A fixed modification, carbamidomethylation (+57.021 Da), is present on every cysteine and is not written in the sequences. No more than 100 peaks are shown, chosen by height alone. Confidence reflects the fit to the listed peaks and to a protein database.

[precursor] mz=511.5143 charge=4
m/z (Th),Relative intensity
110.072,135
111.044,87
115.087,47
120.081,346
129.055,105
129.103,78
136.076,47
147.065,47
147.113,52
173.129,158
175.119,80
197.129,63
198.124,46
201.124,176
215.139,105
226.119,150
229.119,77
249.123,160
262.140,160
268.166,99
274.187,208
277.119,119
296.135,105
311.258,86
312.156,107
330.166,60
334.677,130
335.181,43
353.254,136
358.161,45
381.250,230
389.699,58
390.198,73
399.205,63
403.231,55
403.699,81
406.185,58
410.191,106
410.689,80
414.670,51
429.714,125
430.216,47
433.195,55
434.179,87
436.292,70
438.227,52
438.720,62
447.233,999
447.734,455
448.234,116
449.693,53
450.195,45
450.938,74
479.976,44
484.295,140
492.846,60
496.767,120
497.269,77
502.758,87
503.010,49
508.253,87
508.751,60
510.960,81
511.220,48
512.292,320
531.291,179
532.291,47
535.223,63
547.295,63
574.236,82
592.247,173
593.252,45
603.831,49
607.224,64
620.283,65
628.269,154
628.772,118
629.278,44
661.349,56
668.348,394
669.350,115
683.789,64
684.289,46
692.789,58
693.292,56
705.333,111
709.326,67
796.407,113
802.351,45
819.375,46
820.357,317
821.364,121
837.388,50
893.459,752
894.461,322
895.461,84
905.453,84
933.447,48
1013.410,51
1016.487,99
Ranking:
1) QNAHTGLDLTVPQHQEVR (0.99)
Elemental formula: C86H139N29O29; Theoretical neutral mass: 2042.0293 Da; Share of listed intensity explained: 61%; Backbone bonds with an ion: 11 of 17; Source protein: HCLS1-binding protein 3 (HS1BP3, Q53T59); Residues: 14-31; Protein's organism: Homo sapiens
Assignments:
- y7++, 447.233
- y7, 893.459
- y7++ 13C, 447.734
- y5, 668.348
- y7 13C, 894.461
- b8-NH3, 820.357
- y2, 274.187
- y4, 531.291
- internal TV, 201.124
- b6-NH3, 592.247
- internal TV-CO, 173.129
- internal PQ, 226.119
- imm. H, 110.072
- y5++, 334.677
- b8-NH3 13C, 821.364
- y8++, 496.767
- y7++ 13C2, 448.234
- y5 13C, 669.350
- y6, 796.407
- b7-NH3, 705.333
- internal DLT-H2O, 312.156
- b8-H2O++, 410.191
- internal LT, 215.139
- b3-H2O, 296.135
- b4-NH3, 434.179
- y7 13C2, 895.461
- b8-H2O++ 13C, 410.689
- y1, 175.119
- y8++ 13C, 497.269
- internal LD, 229.119
- internal PQHQE, 620.283
- b5-NH3, 535.223
- y9++, 547.295
- internal VP, 197.129
- y7-NH3++, 438.720
- internal DLT, 330.166
- y6-H2O++, 389.699
- y11++, 661.349
- b4-H2O, 433.195
- y3, 403.231
- y7-H2O++, 438.227
- b8, 837.388
- y10++, 603.831
- b9-NH3, 933.447
- y4 13C, 532.291
- b8-H2O, 819.375
- internal PQ-CO, 198.124
- b6-NH3 13C, 593.252
- y5++ 13C, 335.181

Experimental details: This one is from Homo sapiens. The technique used to fragment the peptides was HCD.